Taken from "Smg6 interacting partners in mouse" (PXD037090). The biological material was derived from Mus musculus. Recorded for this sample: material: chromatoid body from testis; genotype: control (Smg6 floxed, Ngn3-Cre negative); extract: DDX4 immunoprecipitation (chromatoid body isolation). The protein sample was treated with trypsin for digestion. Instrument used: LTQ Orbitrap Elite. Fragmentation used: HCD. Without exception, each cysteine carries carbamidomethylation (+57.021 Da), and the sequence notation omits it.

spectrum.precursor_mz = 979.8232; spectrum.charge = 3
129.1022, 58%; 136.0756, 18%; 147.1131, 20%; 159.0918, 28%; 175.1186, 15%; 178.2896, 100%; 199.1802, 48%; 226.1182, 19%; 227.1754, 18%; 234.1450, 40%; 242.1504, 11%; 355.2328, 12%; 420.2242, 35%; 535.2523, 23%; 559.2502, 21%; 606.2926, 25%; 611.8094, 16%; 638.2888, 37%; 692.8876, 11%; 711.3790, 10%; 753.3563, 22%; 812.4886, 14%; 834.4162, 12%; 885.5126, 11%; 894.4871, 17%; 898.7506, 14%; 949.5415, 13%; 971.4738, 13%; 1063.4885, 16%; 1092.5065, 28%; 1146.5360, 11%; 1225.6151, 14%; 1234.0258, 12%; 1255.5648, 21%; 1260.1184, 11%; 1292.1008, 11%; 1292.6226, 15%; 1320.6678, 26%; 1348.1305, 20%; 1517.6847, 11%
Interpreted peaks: y1 +K at 147.1131; y2 +S at 234.1450; y3 +W at 420.2242; y4 +D at 535.2523; y5 +A at 606.2926; y6 +F at 753.3563; y9 +NPQ at 1092.5065; y10 +Y at 1255.5648; y12 +FD at 1517.6847; y18^2+ at 1063.4885; y22^2+ at 1292.1008; b2 +IL at 227.1754; b3 +Q at 355.2328; b7 at 812.4886; b8 +H at 949.5415; y1-H2O at 129.1022; a2 at 199.1802; internal-PQ at 226.1182; internal-LQ at 242.1504; internal-PQFAD at 559.2502; immonium Y at 136.0756; immonium W at 159.0918
Candidate peptides:
1. ILQSEKIHQGGKTFDYNPQFADWSK (near certain)
Modifications: none | Chemical formula: C134H197N35O40 | Monoisotopic mass: 2936.4457 Da | Precursor error: +0.7 ppm | Species: Mus musculus | Order not fixed by the main ion series: S4-I7, Q9-T13, F14-D15, N17-Q19